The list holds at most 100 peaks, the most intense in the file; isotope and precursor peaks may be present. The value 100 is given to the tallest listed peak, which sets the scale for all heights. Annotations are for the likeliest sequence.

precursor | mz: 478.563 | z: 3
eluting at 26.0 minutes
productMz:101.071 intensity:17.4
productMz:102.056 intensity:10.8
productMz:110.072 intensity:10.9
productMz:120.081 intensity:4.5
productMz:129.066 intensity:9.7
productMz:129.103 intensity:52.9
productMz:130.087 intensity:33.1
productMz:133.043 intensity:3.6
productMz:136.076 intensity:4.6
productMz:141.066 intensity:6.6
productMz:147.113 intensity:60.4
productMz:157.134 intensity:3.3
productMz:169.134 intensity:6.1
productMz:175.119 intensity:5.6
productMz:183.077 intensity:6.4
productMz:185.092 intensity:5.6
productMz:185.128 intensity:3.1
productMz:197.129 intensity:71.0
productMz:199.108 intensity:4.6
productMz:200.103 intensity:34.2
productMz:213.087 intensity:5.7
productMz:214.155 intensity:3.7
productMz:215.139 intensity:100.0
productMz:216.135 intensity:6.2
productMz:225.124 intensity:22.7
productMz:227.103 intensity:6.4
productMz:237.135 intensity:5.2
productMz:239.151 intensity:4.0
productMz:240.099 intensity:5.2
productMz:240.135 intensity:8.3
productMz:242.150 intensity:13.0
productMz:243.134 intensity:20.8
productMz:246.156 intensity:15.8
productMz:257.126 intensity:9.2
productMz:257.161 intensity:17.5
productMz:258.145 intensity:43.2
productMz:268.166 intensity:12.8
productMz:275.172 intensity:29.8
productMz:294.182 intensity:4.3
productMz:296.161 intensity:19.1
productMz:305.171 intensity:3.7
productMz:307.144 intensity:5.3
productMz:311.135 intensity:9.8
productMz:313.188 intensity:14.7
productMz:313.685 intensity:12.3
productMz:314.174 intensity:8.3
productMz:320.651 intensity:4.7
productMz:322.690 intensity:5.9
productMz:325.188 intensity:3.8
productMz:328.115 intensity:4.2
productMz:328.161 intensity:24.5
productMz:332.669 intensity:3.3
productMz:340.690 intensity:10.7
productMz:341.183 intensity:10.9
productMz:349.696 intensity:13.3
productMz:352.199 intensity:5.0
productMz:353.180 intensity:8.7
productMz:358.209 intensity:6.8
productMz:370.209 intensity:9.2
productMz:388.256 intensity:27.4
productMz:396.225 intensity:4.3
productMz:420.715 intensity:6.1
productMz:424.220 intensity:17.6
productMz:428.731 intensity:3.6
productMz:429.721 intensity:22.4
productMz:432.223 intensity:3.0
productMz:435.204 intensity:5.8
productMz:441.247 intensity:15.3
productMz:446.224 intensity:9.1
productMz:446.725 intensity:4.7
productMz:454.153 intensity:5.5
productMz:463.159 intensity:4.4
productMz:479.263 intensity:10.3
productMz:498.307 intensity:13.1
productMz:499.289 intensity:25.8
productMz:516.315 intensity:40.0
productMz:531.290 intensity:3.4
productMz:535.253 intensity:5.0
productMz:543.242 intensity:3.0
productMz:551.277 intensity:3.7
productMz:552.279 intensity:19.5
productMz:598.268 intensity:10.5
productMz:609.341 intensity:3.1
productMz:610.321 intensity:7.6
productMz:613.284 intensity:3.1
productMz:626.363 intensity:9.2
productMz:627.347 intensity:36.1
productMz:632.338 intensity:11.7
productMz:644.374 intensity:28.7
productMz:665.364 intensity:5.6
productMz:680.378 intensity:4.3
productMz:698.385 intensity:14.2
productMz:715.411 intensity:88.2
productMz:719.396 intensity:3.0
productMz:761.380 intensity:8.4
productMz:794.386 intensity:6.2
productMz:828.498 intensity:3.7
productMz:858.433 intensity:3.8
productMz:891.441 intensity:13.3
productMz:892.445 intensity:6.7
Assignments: 147.113 -> y1 +K, 307.144 -> y2 +C[Carbamidomethyl], 435.204 -> y4 +GA, 598.268 -> y5 +Y, 794.386 -> y7 +PV, 891.441 -> y8 +P, 446.224 -> y8++, 213.087 -> b2 +PD, 328.115 -> b3 +D, 543.242 -> b5 +SK, 320.651 -> b6++ +P, 129.103 -> y1-H2O, 130.087 -> y1-NH3, 185.092 -> a2, 133.043 -> C(cam) immonium, 136.076 -> Y immonium, 446.725 -> y8++ isotope, 892.445 -> y8 isotope
Match: PDDSKPPVYGAC[Carbamidomethyl]K (very likely)
Mods: carbamidomethylation on C12; Calculated monoisotopic mass: 1432.6657 Da; Protein: Fumarylacetoacetase (FAH, P16930)

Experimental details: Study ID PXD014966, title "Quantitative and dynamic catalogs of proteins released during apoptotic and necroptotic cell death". Sample organism: Homo sapiens. The sample: time: 7 h; method: label-free. The protein sample was treated with trypsin for digestion. The data were collected using HCD fragmentation.